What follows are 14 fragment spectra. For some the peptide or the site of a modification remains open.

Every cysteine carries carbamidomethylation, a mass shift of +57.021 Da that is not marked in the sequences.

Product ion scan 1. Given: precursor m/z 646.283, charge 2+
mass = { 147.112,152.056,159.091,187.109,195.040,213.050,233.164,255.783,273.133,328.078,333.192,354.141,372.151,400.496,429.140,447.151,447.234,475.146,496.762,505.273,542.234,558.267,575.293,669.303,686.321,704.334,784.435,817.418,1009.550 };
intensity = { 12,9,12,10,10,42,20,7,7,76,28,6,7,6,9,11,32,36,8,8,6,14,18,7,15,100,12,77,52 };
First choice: DN(-17.03)DFLEQNWK (prob. 75%)
Marked peaks: 147.112 y1+; 159.091 imm W; 195.040 b2-H2O+; 213.050 b2+; 328.078 b3+; 333.192 y2+; 354.141 int(EQN-H2O); 372.151 int(EQN); 447.151 a4+; 447.234 y3+; 475.146 b4+; 558.267 y4-NH3+; 575.293 y4+; 686.321 y5-H2O+; 704.334 y5+; 817.418 y6+

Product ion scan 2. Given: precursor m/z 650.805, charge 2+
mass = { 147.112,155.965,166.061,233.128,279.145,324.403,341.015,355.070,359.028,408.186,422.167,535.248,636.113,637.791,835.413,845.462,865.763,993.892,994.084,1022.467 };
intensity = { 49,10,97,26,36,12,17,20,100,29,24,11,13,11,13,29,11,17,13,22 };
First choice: (+27.99)-HIEMQVLCDK (prob. 85%)
Marked peaks: 147.112 y1+; 166.061 b1+; 279.145 b2+; 408.186 b3+; 422.167 y3+; 535.248 y4+; 1022.467 y8+

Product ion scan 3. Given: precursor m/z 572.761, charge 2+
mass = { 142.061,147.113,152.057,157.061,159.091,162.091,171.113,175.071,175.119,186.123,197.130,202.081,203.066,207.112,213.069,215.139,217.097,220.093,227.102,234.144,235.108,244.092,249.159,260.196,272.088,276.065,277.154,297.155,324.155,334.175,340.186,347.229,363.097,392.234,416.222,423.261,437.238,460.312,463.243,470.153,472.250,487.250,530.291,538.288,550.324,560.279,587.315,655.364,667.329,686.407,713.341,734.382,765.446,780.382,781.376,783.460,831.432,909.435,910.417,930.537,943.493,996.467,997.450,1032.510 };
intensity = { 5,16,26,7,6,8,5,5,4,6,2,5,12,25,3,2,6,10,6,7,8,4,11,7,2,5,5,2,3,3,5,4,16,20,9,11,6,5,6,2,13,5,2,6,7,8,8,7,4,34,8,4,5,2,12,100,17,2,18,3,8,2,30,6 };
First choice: FSENQ(+0.98)DYLK (prob. 95%) / FSEN(+0.98)QDYLK (prob. 5%)
The peaks do not settle the modification site.
Marked peaks (best match): 147.113 y1+; 207.112 a2+; 217.097 b2-H2O+; 235.108 b2+; 260.196 y2+; 423.261 y3+; 538.288 y4+; 667.329 y5+; 781.376 y6+; 910.417 y7+; 997.450 y8+

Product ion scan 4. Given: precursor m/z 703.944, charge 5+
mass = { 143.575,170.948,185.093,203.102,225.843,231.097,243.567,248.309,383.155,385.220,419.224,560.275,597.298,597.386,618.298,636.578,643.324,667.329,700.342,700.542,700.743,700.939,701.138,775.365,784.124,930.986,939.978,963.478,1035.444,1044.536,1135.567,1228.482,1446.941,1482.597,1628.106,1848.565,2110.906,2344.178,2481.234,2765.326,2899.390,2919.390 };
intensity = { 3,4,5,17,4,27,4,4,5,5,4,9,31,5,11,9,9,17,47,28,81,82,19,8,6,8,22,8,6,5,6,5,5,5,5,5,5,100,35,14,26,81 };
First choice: no confident match

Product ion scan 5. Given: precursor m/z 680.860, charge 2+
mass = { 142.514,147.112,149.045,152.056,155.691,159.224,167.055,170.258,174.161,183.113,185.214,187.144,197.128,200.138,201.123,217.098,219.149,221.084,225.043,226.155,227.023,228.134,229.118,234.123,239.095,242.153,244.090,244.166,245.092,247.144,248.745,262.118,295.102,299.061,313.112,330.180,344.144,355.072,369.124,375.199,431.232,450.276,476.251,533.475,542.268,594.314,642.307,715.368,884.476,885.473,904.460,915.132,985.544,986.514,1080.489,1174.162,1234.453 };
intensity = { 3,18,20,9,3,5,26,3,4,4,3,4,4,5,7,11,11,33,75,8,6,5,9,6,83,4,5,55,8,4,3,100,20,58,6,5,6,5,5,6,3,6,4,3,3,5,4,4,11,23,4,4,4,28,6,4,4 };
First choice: FNLTGLN(+0.98)EQVPK (prob. 65%) / FNLTGLNEQ(+0.98)VPK (prob. 30%)
The peaks do not settle the modification site.
Marked peaks (best match): 147.112 y1+; 226.155 y2-H2O+; 234.123 a2+; 244.166 y2+; 245.092 b2-NH3+; 262.118 b2+; 375.199 b3+; 476.251 b4+; 715.368 y6+; 885.473 y8+; 986.514 y9+

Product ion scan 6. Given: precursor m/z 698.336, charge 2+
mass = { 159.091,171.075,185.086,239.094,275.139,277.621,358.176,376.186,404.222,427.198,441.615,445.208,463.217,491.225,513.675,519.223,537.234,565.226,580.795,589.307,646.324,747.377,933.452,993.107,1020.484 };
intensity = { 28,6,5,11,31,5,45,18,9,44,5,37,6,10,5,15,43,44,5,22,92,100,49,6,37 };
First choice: (+27.99)-VFTSWTGGGAAASR (prob. 90%)
Marked peaks: 159.091 imm W; 275.139 b2+; 358.176 b3-H2O+; 376.186 b3+; 404.222 y4+; 445.208 b4-H2O+; 463.217 b4+; 589.307 y7+; 646.324 y8+; 747.377 y9+; 933.452 y10+; 1020.484 y11+

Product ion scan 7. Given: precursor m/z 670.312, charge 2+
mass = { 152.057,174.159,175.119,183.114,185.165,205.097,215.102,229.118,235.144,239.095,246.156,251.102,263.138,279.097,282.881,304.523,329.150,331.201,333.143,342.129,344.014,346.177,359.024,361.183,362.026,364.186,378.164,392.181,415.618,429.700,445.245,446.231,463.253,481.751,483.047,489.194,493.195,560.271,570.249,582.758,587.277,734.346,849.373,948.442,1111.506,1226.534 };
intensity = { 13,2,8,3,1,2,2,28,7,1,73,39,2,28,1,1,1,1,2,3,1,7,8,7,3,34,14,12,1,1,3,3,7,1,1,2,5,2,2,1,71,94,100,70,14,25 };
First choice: LN(+0.98)YVDFPEDAR (prob. 99%)
Marked peaks: 175.119 y1+; 215.102 int(VD); 229.118 b2+; 235.144 int(YV-CO); 246.156 y2+; 251.102 int(N(+0.98)Y-CO); 263.138 int(YV); 279.097 int(N(+0.98)Y); 342.129 int(PED); 361.183 y3+; 364.186 a3+; 378.164 int(N(+0.98)YV); 392.181 b3+; 489.194 int(DFPE); 493.195 int(N(+0.98)YVD); 570.249 y5-NH3+; 587.277 y5+; 734.346 y6+; 849.373 y7+; 948.442 y8+; 1111.506 y9+; 1226.534 y10+

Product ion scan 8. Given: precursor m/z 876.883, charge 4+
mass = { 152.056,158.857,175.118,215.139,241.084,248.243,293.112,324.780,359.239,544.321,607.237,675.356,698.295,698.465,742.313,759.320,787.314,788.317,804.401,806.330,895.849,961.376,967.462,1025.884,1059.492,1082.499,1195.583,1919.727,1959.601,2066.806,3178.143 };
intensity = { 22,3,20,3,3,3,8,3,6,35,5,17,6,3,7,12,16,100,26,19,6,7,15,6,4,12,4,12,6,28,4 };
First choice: SKDERNEDEDDEQAEEFLELDYEMGQAIR picked at isotope +1 (prob. 90%)
Marked peaks: 175.118 y1+; 293.112 int(YE); 359.239 y3+; 544.321 y5+; 675.356 y6+; 804.401 y7+; 895.849 b15++; 967.462 y8+; 1082.499 y9+; 1195.583 y10+; 1919.727 b16+; 2066.806 b17+

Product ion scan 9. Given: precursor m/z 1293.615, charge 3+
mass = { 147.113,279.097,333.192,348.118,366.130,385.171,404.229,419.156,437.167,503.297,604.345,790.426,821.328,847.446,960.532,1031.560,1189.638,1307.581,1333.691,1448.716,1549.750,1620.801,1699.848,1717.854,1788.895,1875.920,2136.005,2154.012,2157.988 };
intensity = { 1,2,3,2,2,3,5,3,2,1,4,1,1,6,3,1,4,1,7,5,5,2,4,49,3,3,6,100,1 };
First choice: DM(+15.99)IATTPAPAQPKQFEGRCAHVDGEAVFSIGVCSSK picked at isotope +1 (prob. 40%) / DMIATTP(+15.99)APAQPKQFEGRCAHVDGEAVFSIGVCSSK picked at isotope +1 (prob. 5%) / DMIATTPAP(+15.99)AQPKQFEGRCAHVDGEAVFSIGVCSSK picked at isotope +1 (prob. 5%) / DMIATTPAPAQP(+15.99)KQFEGRCAHVDGEAVFSIGVCSSK picked at isotope +1 (prob. 5%)
The peaks do not settle the modification site.
Marked peaks (best match): 147.113 y1+; 1448.716 b14-H2O+; 2136.005 y20+

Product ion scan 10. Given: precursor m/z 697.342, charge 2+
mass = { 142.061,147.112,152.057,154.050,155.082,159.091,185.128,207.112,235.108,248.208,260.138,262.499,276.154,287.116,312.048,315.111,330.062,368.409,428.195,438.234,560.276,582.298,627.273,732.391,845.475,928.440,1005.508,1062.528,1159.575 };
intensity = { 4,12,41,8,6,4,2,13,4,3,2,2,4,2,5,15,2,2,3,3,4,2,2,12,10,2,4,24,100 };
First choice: FSPGCLTNQIQ(+0.98)K (prob. 80%) / FSPGCLTN(+0.98)QIQK (prob. 10%) / FSPGCLTNQ(+0.98)IQK (prob. 5%)
The peaks do not settle the modification site.
Marked peaks (best match): 147.112 y1+; 155.082 int(PG); 207.112 a2+; 235.108 b2+; 276.154 y2+; 315.111 int(PGC); 428.195 int(PGCL); 732.391 y6+; 845.475 y7+; 1005.508 y8+; 1062.528 y9+; 1159.575 y10+

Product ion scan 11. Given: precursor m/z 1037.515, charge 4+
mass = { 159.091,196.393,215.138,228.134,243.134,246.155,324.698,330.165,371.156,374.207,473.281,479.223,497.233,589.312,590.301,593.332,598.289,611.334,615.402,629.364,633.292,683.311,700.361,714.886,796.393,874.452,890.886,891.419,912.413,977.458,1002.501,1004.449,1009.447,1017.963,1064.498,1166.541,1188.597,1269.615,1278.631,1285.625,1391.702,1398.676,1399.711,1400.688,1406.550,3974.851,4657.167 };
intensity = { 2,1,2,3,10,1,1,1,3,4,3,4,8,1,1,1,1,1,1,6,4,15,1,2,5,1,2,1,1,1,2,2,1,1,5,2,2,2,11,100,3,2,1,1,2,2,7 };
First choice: IEISSVPCEFVDHFDTSAPYIIGGLLPGEQNMGVVQAR picked at isotope +1 (prob. 90%)
Marked peaks: 215.138 a2+; 228.134 int(VQ); 243.134 b2+; 246.155 y2+; 330.165 int(EIS); 374.207 y3+; 473.281 y4+; 611.334 b6-H2O+; 629.364 y6+; 874.452 y8+; 1002.501 y9+; 1017.963 b18++; 1188.597 y11+; 1285.625 y12+

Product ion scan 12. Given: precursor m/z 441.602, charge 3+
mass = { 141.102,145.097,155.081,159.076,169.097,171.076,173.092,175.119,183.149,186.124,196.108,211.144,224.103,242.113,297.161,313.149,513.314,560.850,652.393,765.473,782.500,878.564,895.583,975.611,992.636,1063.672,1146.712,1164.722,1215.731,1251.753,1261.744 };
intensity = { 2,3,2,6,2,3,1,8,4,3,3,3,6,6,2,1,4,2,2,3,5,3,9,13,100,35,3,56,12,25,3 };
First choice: ASTAPLIRPIQR (prob. 99%)
Marked peaks: 141.102 int(AP-CO); 145.097 int(TA-CO); 155.081 int(TA-H2O); 159.076 b2+; 169.097 int(AP); 173.092 int(TA); 175.119 y1+; 183.149 int(PL-CO); 211.144 int(PL); 242.113 b3-H2O+; 313.149 b4-H2O+; 513.314 y4+; 652.393 y5-NH3+; 765.473 y6-NH3+; 782.500 y6+; 878.564 y7-NH3+; 895.583 y7+; 975.611 y8-NH3+; 992.636 y8+; 1063.672 y9+; 1146.712 y10-H2O+; 1164.722 y10+; 1251.753 y11+

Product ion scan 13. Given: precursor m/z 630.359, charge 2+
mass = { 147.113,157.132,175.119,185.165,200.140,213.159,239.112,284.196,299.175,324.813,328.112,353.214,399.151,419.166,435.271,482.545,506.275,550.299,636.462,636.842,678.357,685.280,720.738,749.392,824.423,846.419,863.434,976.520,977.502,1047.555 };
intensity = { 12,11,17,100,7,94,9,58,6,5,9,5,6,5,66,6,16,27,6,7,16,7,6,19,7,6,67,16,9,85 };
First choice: IVALNAQN(+0.98)FLR (prob. 99%)
Marked peaks: 175.119 y1+; 185.165 a2+; 213.159 b2+; 284.196 b3+; 435.271 y3+; 550.299 y4+; 678.357 y5+; 749.392 y6+; 863.434 y7+; 976.520 y8+; 1047.555 y9+

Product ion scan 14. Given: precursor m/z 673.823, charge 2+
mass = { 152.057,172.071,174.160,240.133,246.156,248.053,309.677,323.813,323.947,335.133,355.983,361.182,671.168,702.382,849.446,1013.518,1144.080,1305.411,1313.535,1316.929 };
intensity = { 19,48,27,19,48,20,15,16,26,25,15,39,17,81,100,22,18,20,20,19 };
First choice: GNYYFIEVN(+0.98)AR (prob. 99%)
Marked peaks: 172.071 b2+; 246.156 y2+; 335.133 b3+; 361.182 y3+; 702.382 y6+; 849.446 y7+

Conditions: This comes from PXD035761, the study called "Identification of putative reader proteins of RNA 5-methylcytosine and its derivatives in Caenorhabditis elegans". Sample: Caenorhabditis elegans. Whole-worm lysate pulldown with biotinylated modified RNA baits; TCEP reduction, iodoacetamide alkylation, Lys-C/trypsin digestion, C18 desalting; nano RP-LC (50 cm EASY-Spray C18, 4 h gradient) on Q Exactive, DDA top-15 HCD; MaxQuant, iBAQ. The protein sample was treated with trypsin for digestion. MS instrument: Q Exactive. Peaks come from MaxQuant's processed lists, in which most multiply charged fragments are given as 1+.